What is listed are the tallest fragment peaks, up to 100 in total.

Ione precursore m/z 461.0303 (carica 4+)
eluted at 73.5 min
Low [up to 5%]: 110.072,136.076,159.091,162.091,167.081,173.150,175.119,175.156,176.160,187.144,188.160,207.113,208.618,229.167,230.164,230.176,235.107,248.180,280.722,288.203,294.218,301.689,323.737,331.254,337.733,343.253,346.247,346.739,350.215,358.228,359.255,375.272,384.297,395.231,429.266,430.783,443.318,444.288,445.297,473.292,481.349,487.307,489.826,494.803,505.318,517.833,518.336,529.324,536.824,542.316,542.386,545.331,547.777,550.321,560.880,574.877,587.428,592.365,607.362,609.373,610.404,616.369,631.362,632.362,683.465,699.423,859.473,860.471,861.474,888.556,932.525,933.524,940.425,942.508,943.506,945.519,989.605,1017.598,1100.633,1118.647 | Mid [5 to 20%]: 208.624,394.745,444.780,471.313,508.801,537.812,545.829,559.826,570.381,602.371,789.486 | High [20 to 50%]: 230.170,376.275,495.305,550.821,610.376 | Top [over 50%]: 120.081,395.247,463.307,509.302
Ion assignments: 376.275 is y1 +K[TMT6plex]; 463.307 is y2 +S; 610.376 is y3 +F; 587.428 is b1 +[TMT6plex]-K[TMT6plex]; 294.218 is b1(2+); 337.733 is b2(2+) +S; 789.486 is b3 +D; 395.247 is b3(2+); 888.556 is b4 +V; 444.780 is b4(2+); 1017.598 is b5 +E; 509.302 is b5(2+); 1118.647 is b6 +T; 559.826 is b6(2+); 616.369 is b7(2+) +I; 445.297 is y2-H2O; 592.365 is y3-H2O; 1100.633 is b6-H2O; 550.821 is b6-H2O(2+); 607.362 is b7-H2O(2+); 989.605 is a5; 207.113 is internal FS-CO; 235.107 is internal FS; 120.081 is Imm-F; 230.170 is cleaved tag
Proposed peptide: [TMT6plex]-K[TMT6plex]SDVETIFSK[TMT6plex]
Confidence: 99%
Chemical formula: C75[13C]12H144N15[15N]3O24
Calculated monoisotopic mass: 1840.0914 Da
Error: +0.3 ppm
Share of listed intensity explained: 69%
Protein match: RNA-binding protein Raly (RALY, Q9UKM9)
Location: 35-44
Protein's organism: Homo sapiens
Precursor neutral mass: 1840.092 Da

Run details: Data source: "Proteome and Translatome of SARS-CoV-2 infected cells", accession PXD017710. The sample under study is from Homo sapiens. The sample: run type: fraction series; material: cells; fraction: 6. The peptides come from proteins digested with trypsin. The instrument in this experiment was Q Exactive HF; ions were fragmented by HCD.